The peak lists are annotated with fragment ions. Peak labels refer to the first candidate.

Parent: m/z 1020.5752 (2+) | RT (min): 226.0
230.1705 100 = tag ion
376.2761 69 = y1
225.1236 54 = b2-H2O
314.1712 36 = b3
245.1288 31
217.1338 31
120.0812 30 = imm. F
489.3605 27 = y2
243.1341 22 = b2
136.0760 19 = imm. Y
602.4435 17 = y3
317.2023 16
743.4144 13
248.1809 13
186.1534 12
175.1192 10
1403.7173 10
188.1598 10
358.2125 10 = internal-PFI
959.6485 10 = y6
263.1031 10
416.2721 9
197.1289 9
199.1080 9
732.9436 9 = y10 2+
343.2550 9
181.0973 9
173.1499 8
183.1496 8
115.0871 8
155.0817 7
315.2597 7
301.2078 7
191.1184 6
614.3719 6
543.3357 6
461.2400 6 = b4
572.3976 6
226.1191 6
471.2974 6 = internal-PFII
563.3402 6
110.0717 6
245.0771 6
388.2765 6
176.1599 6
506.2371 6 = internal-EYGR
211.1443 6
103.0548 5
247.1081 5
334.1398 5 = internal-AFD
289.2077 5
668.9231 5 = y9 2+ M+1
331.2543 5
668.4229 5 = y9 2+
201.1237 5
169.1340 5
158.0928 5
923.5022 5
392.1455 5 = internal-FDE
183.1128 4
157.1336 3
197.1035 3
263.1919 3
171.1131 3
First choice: [Acetyl]-SLAFDEYGRPFIIIK[TMT6plex] [very strong]
Modified residues: acetylation on the N-terminus and a TMT 6/10/11-plex tag on K15; Molecular formula: C95[13C]4H151N20[15N]O25; Calculated mass: 2039.1295 Da; Error: +3.1 ppm; Backbone bonds with an ion: 9 of 14; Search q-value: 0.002; Neutral mass: 2039.136 Da

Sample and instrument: The analysed material came from Emiliania huxleyi. The peptides come from proteins digested with trypsin. Mass spectrometer Q Exactive HF, fragmentation HCD.